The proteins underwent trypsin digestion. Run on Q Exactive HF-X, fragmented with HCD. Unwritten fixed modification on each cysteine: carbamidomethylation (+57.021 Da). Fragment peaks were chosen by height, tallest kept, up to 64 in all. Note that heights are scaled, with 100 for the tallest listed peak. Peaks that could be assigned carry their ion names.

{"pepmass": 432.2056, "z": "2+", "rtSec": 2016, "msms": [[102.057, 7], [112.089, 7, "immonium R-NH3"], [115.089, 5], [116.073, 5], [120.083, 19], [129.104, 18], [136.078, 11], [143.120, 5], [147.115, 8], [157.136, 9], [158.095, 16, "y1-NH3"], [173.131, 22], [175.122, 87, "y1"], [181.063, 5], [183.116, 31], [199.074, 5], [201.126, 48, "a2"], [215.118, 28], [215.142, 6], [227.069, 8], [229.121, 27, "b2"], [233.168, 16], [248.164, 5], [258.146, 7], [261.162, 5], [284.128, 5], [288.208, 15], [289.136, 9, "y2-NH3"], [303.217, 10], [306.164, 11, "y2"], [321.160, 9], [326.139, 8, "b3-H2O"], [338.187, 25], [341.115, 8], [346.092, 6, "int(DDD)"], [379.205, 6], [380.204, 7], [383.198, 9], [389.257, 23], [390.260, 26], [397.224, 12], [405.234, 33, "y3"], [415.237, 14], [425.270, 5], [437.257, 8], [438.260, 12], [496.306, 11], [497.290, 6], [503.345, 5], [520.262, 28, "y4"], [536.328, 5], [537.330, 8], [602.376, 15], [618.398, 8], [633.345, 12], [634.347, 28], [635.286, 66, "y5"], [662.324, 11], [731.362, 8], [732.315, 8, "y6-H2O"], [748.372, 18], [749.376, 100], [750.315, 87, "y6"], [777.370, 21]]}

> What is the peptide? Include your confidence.
LDDDVMR [99%]

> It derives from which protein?
HD domain-containing protein (ywfO, A0A1D2L269, Brochothrix thermosphacta), residues 286 to 292.